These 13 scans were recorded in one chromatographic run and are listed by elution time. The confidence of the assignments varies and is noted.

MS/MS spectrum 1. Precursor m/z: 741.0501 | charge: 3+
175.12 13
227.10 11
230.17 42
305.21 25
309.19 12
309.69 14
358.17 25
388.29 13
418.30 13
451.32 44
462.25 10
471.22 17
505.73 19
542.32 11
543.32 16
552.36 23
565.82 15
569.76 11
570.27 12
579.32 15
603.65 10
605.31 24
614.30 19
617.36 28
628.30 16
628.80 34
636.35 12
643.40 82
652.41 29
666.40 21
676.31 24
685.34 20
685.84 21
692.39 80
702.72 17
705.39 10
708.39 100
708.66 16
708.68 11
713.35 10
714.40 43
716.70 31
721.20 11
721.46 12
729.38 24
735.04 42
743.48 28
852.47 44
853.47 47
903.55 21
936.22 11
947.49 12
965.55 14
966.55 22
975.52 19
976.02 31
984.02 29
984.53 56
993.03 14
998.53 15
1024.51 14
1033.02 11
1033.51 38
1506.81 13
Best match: (tmtpro)-SRS(ph)PESQVIGENTK(tmtpro) via the M+1 peak
Estimated confidence: fairly high
Assignments:
y1 +K(tmtpro)	451.32
y2 +T	552.36
y3 +N	666.40
y5 +GE	852.47
y6 +I	965.55
b3^2 +(tmtpro)-SRS(ph)	358.17
b5^2 +PE	471.22
b8^2 +SQV	628.30
b10^2 +IG	713.35
b3-H3PO4	617.36
b3-H3PO4^2	309.19
b6-H2O^2	505.73
b7-H2O^2	569.76
b8-H3PO4^2	579.32
parent-NH3^3	735.04
tag ion	305.21
b3-H3PO4^2 M+1	309.69
b8^2 M+1	628.80
y5 M+1	853.47
y6 M+1	966.55

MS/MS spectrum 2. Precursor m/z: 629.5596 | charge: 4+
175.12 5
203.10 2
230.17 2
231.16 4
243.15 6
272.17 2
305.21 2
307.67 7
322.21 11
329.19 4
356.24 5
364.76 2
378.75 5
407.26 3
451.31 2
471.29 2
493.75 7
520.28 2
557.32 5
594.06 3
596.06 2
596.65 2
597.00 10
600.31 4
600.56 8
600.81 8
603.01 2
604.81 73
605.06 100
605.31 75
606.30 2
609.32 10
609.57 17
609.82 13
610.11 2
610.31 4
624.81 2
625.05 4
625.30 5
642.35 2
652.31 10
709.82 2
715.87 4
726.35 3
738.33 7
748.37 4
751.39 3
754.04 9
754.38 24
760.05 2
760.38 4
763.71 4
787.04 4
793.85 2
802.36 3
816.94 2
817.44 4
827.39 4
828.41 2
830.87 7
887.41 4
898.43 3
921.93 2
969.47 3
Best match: (tmtpro)-RLS(ph)LGQGDSTEAATEERGPR via the M+1 peak
Estimated confidence: high
Assignments:
y1 +R	175.12
y2 +P	272.17
y3 +G	329.19
y4^2 +R	243.15
y5^2 +E	307.67
y9^2	493.75
y12^2 +STE	652.31
y13^2 +D	709.82
y14^2 +G	738.33
y15^2 +Q	802.36
y16^2 +G	830.87
y17^2 +L	887.41
b1^2 +(tmtpro)-R	231.16
b6^2	520.28
b8^2 +GD	606.30
y6-NH3	726.35
y7-NH3	827.39
y8-NH3	898.43
y9-NH3	969.47
y15-NH3^2	793.85
y18-H3PO4^2	921.93
b3-H3PO4^2	322.21
b4-H3PO4^2	378.75
b5-H3PO4^2	407.26
b6-H3PO4^2	471.29
b8-H3PO4^2	557.32
b11-H3PO4^2	715.87
b12-H3PO4^2	751.39
parent-H3PO4^4	604.81
parent-H2O^4	624.81
parent-NH3^4	625.05
tag ion	305.21
parent-H3PO4^4 M+1	605.06
parent-H3PO4^4 M+2	605.31
parent-NH3^4 M+1	625.30

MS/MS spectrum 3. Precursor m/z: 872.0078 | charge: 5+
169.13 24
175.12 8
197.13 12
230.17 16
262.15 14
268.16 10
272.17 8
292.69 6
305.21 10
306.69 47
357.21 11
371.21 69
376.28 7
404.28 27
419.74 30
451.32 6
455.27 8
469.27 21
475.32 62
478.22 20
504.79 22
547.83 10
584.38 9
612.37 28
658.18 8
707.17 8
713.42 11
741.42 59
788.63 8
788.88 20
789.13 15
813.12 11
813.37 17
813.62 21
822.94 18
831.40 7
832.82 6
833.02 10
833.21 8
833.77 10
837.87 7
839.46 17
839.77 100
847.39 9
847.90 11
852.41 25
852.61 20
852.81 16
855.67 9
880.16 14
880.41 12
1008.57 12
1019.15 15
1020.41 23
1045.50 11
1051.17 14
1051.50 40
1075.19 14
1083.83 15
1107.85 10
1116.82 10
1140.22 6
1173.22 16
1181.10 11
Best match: (tmtpro)-VAHEPVAPPEDK(tmtpro)ES(ph)ESEAK(tmtpro)VDGETAS(ph)DSESR via the M+1 peak
Estimated confidence: very low
Alternative assignments: (tmtpro)-VAHEPVAPPEDK(tmtpro)ESES(ph)EAK(tmtpro)VDGETAS(ph)DSESR via the M+1 peak (very low); (tmtpro)-VAHEPVAPPEDK(tmtpro)ES(ph)ESEAK(tmtpro)VDGET(ph)ASDSESR via the M+1 peak (very low); (tmtpro)-VAHEPVAPPEDK(tmtpro)ESES(ph)EAK(tmtpro)VDGET(ph)ASDSESR via the M+1 peak (very low)
The doubt is over which residue is modified.
Assignments (best match):
y1 +R	175.12
y2 +S	262.15
y4 +SE	478.22
b1 +(tmtpro)-V	404.28
b2 +A	475.32
b3 +H	612.37
b3^2	306.69
b4 +E	741.42
b4^2	371.21
b5^2 +P	419.74
b6^2 +V	469.27
b7 +A	1008.57
b7^2	504.79
y10-H3PO4	1020.41
a1	376.28
a3	584.38
a4	713.42
int PV-CO	169.13
int PV	197.13
int PVA	268.16
tag ion	305.21

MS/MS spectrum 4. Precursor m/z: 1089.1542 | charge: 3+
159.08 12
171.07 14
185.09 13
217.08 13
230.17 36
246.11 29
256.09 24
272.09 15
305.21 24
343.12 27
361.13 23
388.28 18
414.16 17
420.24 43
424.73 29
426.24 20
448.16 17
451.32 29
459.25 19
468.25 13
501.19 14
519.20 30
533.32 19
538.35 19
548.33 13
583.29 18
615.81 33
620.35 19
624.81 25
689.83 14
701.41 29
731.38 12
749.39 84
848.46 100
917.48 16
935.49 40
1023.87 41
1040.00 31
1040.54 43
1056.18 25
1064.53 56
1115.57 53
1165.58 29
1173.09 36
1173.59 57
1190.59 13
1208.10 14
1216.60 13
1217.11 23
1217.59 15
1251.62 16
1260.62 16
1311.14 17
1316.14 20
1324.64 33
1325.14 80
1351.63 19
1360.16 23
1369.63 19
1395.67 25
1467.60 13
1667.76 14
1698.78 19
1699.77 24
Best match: (tmtpro)-DLSEVSETTESTDVK(tmtpro)DSSEASDS(ph)AS via the M+1 peak
Estimated confidence: low
Alternative assignments: (tmtpro)-DLSEVSETTESTDVK(tmtpro)DSSEASDSAS(ph) via the M+1 peak (very low); (tmtpro)-DLSEVSETTESTDVK(tmtpro)DSSEAS(ph)DSAS via the M+1 peak (very low)
The doubt is over which residue is modified.
Assignments (best match):
y11	1467.60
b1 +(tmtpro)-D	420.24
b2 +L	533.32
b3 +S	620.35
b4 +E	749.39
b5 +V	848.46
b6 +S	935.49
b7 +E	1064.53
b8 +T	1165.58
b10 +TE	1395.67
b13 +STD	1698.78
b15^2 +VK(tmtpro)	1115.57
b16^2 +D	1173.09
b17^2 +S	1216.60
b19^2 +SE	1324.64
b20^2 +A	1360.16
y2-H2O	159.08
y3-H3PO4	246.11
y4-H3PO4	361.13
y5-H3PO4	448.16
y6-H3PO4	519.20
y11-H3PO4	1369.63
b4-H2O	731.38
b6-H2O	917.48
b17-NH3^2	1208.10
b19-NH3^2	1316.14
b20-NH3^2	1351.63
int SE	217.08
int K(tmtpro)D	548.33
tag ion	305.21
b16^2 M+1	1173.59
b17^2 M+1	1217.11
b19^2 M+1	1325.14
b13 M+1	1699.77

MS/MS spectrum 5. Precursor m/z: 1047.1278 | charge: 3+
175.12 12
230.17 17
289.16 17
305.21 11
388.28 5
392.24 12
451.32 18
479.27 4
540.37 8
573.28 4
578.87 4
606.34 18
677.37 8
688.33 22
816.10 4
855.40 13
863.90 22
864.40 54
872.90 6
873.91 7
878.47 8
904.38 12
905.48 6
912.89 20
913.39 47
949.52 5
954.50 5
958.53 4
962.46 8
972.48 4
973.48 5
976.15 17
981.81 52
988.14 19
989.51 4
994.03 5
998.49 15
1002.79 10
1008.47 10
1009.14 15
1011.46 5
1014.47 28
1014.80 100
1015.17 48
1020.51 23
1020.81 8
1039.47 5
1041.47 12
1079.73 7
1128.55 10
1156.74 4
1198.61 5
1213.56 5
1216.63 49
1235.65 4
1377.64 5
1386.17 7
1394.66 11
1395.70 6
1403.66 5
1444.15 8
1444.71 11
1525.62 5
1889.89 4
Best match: (tmtpro)-SVDALDDLT(ph)PPSTAESGSRS(ph)PTSNGGR via the M+1 peak
Estimated confidence: low
Alternative assignments: (tmtpro)-SVDALDDLT(ph)PPS(ph)TAESGSRSPTSNGGR via the M+1 peak (very low); (tmtpro)-SVDALDDLT(ph)PPSTAES(ph)GSRSPTSNGGR via the M+1 peak (very low); (tmtpro)-SVDALDDLT(ph)PPSTAESGS(ph)RSPTSNGGR via the M+1 peak (very low)
The doubt is over which residue is modified.
Assignments (best match):
y1 +R	175.12
y3 +GG	289.16
y7	688.33
y18^2	912.89
b1 +(tmtpro)-S	392.24
b3 +VD	606.34
b4 +A	677.37
b6 +LD	905.48
b7 +D	1020.51
y15-H2O	1525.62
y18-H3PO4^2	863.90
y18-NH3^2	904.38
b9-H3PO4	1216.63
tag ion	305.21
y18-H3PO4^2 M+1	864.40
y18^2 M+1	913.39

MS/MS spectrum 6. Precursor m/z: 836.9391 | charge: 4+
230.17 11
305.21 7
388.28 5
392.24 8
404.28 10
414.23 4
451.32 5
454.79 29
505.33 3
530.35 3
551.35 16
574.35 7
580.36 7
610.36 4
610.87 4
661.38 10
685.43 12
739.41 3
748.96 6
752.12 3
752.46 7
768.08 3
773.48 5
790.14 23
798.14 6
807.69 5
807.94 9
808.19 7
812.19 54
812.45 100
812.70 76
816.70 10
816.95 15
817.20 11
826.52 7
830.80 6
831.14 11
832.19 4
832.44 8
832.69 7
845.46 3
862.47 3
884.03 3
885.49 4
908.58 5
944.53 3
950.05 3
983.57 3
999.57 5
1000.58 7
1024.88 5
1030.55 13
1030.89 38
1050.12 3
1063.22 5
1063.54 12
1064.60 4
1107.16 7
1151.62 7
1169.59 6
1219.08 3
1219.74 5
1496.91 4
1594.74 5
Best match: (tmtpro)-SISS(ph)PSVSSETMDK(tmtpro)PVDLSTRK(tmtpro) via the M+1 peak
Estimated confidence: low
Alternative assignments: (tmtpro)-SIS(ph)SPSVSSETMDK(tmtpro)PVDLSTRK(tmtpro) via the M+1 peak (low)
The doubt is over which residue is modified.
Assignments (best match):
y1 +K(tmtpro)	451.32
y5	908.58
y5^2	454.79
y8^2 +PVD	610.36
y9^2 +K(tmtpro)	826.52
y9^3	551.35
y10^2 +D	884.03
y15^2	1151.62
y15^3	768.08
y18^3 +PSV	862.47
b1 +(tmtpro)-S	392.24
b2 +I	505.33
b3-H2O	574.35
b4-H3PO4	661.38
b6-H3PO4	845.46
b7-H3PO4	944.53
b13-H3PO4	1594.74
b17-H3PO4^2	1169.59
parent-H3PO4^4	812.19
parent-H2O^4	832.19
parent-NH3^4	832.44
tag ion	305.21
y8^2 M+1	610.87
parent-H3PO4^4 M+1	812.45
parent-H3PO4^4 M+2	812.70
parent-NH3^4 M+1	832.69

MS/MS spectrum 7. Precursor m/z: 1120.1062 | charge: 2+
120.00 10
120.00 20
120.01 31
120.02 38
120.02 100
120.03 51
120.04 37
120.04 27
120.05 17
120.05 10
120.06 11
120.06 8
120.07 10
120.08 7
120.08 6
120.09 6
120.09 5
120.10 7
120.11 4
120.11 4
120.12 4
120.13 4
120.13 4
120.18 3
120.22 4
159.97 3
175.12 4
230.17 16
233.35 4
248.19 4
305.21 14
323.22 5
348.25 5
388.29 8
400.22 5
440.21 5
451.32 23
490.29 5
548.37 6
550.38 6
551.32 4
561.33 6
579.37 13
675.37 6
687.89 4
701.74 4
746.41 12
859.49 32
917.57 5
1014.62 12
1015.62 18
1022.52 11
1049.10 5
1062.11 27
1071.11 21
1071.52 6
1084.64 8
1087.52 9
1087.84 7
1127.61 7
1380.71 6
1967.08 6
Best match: (tmtpro)-GGAAGGALPTS(ph)PGPALGAK(tmtpro) via the M+1 peak
Estimated confidence: medium
Alternative assignments: (tmtpro)-GGAAGGALPT(ph)SPGPALGAK(tmtpro) via the M+1 peak (very low)
The doubt is over which residue is modified.
Assignments (best match):
y1 +K(tmtpro)	451.32
y3 +GA	579.37
y7	917.57
y8 +P	1014.62
b3 +(tmtpro)-GGA	490.29
b4 +A	561.33
b6 +GG	675.37
b7 +A	746.41
b8 +L	859.49
tag ion	305.21
y8 M+1	1015.62

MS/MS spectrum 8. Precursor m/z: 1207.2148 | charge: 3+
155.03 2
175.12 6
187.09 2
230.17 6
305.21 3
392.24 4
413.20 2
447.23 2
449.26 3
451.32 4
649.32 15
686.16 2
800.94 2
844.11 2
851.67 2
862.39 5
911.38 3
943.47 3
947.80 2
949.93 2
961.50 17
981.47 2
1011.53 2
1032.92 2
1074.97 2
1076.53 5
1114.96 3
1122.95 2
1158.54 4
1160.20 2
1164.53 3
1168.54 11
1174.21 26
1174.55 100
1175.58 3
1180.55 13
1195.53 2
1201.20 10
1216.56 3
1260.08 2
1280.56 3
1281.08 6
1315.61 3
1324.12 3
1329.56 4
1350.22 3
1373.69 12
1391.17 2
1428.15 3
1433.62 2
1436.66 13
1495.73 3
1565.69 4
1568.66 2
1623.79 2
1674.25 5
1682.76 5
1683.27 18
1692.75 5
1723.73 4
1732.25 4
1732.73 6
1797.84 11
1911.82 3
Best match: (tmtpro)-SGMS(ph)PEQSRFQSDSSSYPTVDSNSLLGQSR via the M+1 peak
Estimated confidence: fairly high
Assignments:
y1 +R	175.12
y4 +GQS	447.23
y9	961.50
y10 +D	1076.53
y13 +PTV	1373.69
y15 +SY	1623.79
y17 +SS	1797.84
y26^2	1436.66
b1 +(tmtpro)-S	392.24
b2 +G	449.26
b13^2	911.38
b21^2	1329.56
y26-NH3^2	1428.15
b4-H3PO4	649.32
b13-H3PO4^2	862.39
b16-H2O^2	1032.92
b17-NH3^2	1114.96
b21-H3PO4^2	1280.56
parent-H3PO4^3	1174.21
parent-NH3^3	1201.20
int PTVD	413.20
tag ion	305.21
parent-H3PO4^3 M+1	1174.55

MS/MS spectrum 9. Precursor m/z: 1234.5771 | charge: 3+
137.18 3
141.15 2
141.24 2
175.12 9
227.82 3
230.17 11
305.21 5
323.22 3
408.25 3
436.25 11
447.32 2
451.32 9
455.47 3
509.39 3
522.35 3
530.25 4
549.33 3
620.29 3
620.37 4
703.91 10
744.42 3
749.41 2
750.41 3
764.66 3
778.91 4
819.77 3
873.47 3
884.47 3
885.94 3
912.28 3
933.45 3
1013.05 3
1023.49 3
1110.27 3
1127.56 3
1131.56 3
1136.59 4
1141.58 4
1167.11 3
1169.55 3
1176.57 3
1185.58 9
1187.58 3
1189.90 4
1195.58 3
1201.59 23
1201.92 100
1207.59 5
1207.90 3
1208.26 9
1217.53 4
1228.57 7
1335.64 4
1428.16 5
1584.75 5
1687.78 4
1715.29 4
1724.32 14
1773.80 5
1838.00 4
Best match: (tmtpro)-MLAES(ph)DESGDEESVSQTDK(tmtpro)TELQNTLR via the M+1 peak
Estimated confidence: fairly high
Assignments:
y1 +R	175.12
y7	873.47
y9^2 +K(tmtpro)T	703.91
y17^2	1141.58
y21^2	1335.64
b1 +(tmtpro)-M	436.25
b2 +L	549.33
b3 +A	620.37
b4 +E	749.41
b6-H3PO4	933.45
a1	408.25
parent-H3PO4^3	1201.59
parent-NH3^3	1228.57
tag ion	305.21
b4 M+1	750.41
parent-H3PO4^3 M+1	1201.92

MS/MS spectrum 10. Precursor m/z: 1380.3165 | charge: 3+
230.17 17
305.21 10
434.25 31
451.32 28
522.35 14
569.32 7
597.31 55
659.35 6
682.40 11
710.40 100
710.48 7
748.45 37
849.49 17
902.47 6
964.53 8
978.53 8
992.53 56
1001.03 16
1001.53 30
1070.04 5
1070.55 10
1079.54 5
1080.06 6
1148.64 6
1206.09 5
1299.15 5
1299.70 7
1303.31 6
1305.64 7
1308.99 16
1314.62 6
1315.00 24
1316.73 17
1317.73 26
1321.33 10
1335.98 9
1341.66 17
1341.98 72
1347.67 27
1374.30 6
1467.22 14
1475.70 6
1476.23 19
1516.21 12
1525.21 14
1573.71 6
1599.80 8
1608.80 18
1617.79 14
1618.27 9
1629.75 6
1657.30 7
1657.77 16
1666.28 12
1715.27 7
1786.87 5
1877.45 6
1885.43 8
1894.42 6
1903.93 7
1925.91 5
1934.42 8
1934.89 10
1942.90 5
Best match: (tmtpro)-EYIPGQPPLSQSSDS(ph)S(ph)PTRNSEPAGLETPEAK(tmtpro) via the M+1 peak
Estimated confidence: very low
Alternative assignments: (tmtpro)-EYIPGQPPLSQSS(ph)DSS(ph)PTRNSEPAGLETPEAK(tmtpro) via the M+1 peak (very low); (tmtpro)-EYIPGQPPLS(ph)QSSDSS(ph)PTRNSEPAGLETPEAK(tmtpro) via the M+1 peak (very low); (tmtpro)-EYIPGQPPLSQS(ph)SDSS(ph)PTRNSEPAGLETPEAK(tmtpro) via the M+1 peak (very low)
The doubt is over which residue is modified.
Assignments (best match):
y1 +K(tmtpro)	451.32
y2 +A	522.35
y4 +PE	748.45
y5 +T	849.49
y6 +E	978.53
y8 +GL	1148.64
y10 +PA	1316.73
y16^2	1001.03
y26^2	1573.71
b1 +(tmtpro)-E	434.25
b2 +Y	597.31
b3 +I	710.40
b6 +PGQ	992.53
y10-NH3	1299.70
b14-NH3	1786.87
a2	569.32
a3	682.40
a6	964.53
parent-NH3^3	1374.30
tag ion	305.21
y16^2 M+1	1001.53
y10 M+1	1317.73

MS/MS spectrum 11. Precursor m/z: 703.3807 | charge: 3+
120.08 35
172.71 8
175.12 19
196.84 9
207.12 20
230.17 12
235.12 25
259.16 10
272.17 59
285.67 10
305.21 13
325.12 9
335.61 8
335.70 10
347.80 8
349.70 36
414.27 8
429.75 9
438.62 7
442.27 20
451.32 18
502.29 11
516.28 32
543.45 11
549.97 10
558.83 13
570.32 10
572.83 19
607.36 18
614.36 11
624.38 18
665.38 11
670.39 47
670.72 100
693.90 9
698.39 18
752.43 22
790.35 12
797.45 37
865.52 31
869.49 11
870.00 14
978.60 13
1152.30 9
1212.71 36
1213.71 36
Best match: (tmtpro)-HQQVPHILQGLLS(ph)PR via the M+1 peak
Estimated confidence: high
Assignments:
y1 +R	175.12
y2 +P	272.17
b1 +(tmtpro)-H	442.27
b2 +Q	570.32
b2^2	285.67
b3 +Q	698.39
b3^2	349.70
b4 +V	797.45
b6^2 +PH	516.28
b7^2 +I	572.83
y6-H3PO4	624.38
y7-H3PO4	752.43
y8-H3PO4	865.52
y9-H3PO4	978.60
y11-H3PO4	1212.71
b13-H3PO4^2	869.49
a1	414.27
parent-H3PO4^3	670.39
int PH-CO	207.12
int PH	235.12
tag ion	305.21
parent-H3PO4^3 M+1	670.72
b13-H3PO4^2 M+1	870.00
y11-H3PO4 M+1	1213.71

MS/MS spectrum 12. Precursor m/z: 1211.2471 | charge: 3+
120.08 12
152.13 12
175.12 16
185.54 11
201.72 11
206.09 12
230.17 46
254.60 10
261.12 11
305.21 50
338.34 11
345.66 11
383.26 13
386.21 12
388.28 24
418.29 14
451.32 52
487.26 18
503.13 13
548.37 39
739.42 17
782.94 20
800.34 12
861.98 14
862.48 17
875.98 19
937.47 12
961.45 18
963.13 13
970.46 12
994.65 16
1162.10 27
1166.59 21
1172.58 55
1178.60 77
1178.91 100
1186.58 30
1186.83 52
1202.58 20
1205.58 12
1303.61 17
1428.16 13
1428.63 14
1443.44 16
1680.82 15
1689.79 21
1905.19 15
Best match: (tmtpro)-LSGK(tmtpro)PGVDDSWPTSDDEDLNFDT(ph)K(tmtpro) via the M+1 peak
Estimated confidence: low
Alternative assignments: (tmtpro)-LSGK(tmtpro)PGVDDSWPTS(ph)DDEDLNFDTK(tmtpro) via the M+1 peak (very low); (tmtpro)-LSGK(tmtpro)PGVDDSWPT(ph)SDDEDLNFDTK(tmtpro) via the M+1 peak (very low)
The doubt is over which residue is modified.
Assignments (best match):
y1 +K(tmtpro)	451.32
b1 +(tmtpro)-L	418.29
b4 +SGK(tmtpro)	994.65
b9^2	739.42
b10^2 +S	782.94
b11^2 +W	875.98
imm F	120.08
tag ion	305.21

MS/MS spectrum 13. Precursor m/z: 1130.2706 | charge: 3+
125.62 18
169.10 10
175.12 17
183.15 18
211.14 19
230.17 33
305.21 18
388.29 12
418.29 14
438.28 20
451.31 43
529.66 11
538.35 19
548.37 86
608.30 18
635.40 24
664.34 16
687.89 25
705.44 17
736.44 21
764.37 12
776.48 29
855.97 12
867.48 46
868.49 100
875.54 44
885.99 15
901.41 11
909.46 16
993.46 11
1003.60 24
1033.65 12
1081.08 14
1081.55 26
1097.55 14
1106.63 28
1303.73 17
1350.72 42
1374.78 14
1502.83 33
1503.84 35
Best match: (tmtpro)-ISTVAVQSVNAGAPLITSTS(ph)PTTATSPK(tmtpro) via the M+1 peak
Estimated confidence: low
Alternative assignments: (tmtpro)-ISTVAVQSVNAGAPLITS(ph)TSPTTATSPK(tmtpro) via the M+1 peak (very low); (tmtpro)-ISTVAVQSVNAGAPLIT(ph)STSPTTATSPK(tmtpro) via the M+1 peak (very low); (tmtpro)-ISTVAVQSVNAGAPLITST(ph)SPTTATSPK(tmtpro) via the M+1 peak (very low)
The doubt is over which residue is modified.
Assignments (best match):
y1 +K(tmtpro)	451.31
y2 +P	548.37
y3 +S	635.40
y4 +T	736.44
y8	1106.63
b1 +(tmtpro)-I	418.29
b4 +STV	705.44
b5 +A	776.48
b6 +V	875.54
b7 +Q	1003.60
b10 +SVN	1303.73
b11 +A	1374.78
b13 +GA	1502.83
tag ion	305.21
b13 M+1	1503.84

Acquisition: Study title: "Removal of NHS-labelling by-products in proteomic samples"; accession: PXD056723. Species listed for the study: Homo sapiens and Bos taurus. Protease used: trypsin. Spectra from Orbitrap Ascend, fragmentation method HCD.